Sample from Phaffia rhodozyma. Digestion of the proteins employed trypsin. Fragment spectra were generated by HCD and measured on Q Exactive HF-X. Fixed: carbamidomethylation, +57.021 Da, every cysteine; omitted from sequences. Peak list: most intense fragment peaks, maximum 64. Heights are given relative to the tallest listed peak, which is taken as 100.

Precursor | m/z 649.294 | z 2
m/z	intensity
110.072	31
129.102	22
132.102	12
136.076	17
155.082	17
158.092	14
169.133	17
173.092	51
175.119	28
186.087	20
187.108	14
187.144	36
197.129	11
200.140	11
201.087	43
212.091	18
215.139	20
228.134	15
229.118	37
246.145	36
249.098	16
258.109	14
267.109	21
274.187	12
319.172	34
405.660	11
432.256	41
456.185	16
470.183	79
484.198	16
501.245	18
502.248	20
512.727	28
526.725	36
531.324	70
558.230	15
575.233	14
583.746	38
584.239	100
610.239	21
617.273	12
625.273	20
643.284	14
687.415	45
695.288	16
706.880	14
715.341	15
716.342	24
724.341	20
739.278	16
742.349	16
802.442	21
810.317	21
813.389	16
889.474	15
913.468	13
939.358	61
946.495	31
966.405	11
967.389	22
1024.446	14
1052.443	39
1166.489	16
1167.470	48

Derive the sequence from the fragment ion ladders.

The neutral mass is 1296.573 Da for the 2+ precursor at m/z 649.294.

b series, reading in from the N-terminus, initial value a proton (1.007):
b2 201.087: +200.080 = perhaps A + E (order unknown)
b3 258.109: +57.022 = G
b5 558.230: +300.121 = perhaps H + Y, or N + W (order unknown)
b6 695.288: +137.058 = H
b7 810.317: +115.029 = D
b8 939.358: +129.041 = E
b9 1052.443: +113.085 = L/I
b10 1166.489: +114.046 = N
From the final b ion to the full peptide (MH+, water subtracted): 113.08 = L/I

Combined: <200.080>G<300.121>HDELNL. These steps give only the mass of each gap. I and L are not distinguished.

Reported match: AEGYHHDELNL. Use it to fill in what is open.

200.080 = AE (calculated 200.080)
300.121 = YH (calculated 300.122)
Peptide mass: 1296.573 Da (calculated).

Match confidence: 99%
Peaks accounted for: 110.072 -> immonium H | 132.102 -> y1 | 136.076 -> immonium Y | 173.092 -> a2 | 201.087 -> b2 | 228.134 -> y2-H2O | 229.118 -> y2-NH3 | 246.145 -> y2 | 258.109 -> b3 | 405.660 -> b7++ | 470.183 -> b8++ | 526.725 -> b9++ | 558.230 -> b5 | 575.233 -> b10-NH3++ | 583.746 -> b10++ | 695.288 -> b6 | 810.317 -> b7 | 939.358 -> b8 | 1024.446 -> a9 | 1052.443 -> b9 | 1166.489 -> b10